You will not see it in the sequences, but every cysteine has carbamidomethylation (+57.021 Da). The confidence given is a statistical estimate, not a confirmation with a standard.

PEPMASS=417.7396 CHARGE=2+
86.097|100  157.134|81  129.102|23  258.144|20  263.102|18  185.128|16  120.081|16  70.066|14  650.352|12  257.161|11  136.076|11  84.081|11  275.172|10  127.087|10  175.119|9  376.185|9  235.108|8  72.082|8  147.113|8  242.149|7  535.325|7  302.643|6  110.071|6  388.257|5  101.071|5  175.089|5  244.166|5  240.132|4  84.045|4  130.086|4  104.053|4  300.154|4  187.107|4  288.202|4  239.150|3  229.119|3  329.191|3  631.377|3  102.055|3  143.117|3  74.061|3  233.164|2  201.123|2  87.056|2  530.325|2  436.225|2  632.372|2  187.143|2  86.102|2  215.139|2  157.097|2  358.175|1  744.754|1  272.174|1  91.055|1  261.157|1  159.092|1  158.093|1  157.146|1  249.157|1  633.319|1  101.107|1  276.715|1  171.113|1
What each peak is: 147.11 y1 +K, 275.17 y2 +Q, 388.26 y3 +I, 535.33 y4 +F, 650.35 y5 +D, 185.13 b2 +AL, 300.15 b3 +D, 129.10 y1-H2O, 130.09 y1-NH3, 257.16 y2-H2O, 258.14 y2-NH3, 633.32 y5-NH3, 157.13 a2, 201.12 internal LD-CO, 229.12 internal LD, 235.11 internal DF-CO, 242.15 internal IQ, 263.10 internal DF, 376.19 internal LDF, 84.05 Q-NH3 immonium, 84.08 K-NH3 immonium, 86.10 L/I immonium, 101.07 Q immonium, 101.11 K immonium, 120.08 F immonium
Possible peptides:
#1 ALDFIQK: near certain
Modified residues: none
Chemical formula: C39H63N9O11
Share of listed intensity explained: 74%
Backbone bonds with an ion: 5 of 6
Stretches of unproven order: A1-L2

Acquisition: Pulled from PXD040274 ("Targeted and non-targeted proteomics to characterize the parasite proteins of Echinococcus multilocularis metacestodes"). Sampled organism(s): Echinococcus multilocularis. Sample conditions: material: metacestode vesicle tissue; method: nanoLC C18, Q Exactive, data-dependent label-free. The digestion used trypsin. Tandem mass spectra were obtained by HCD.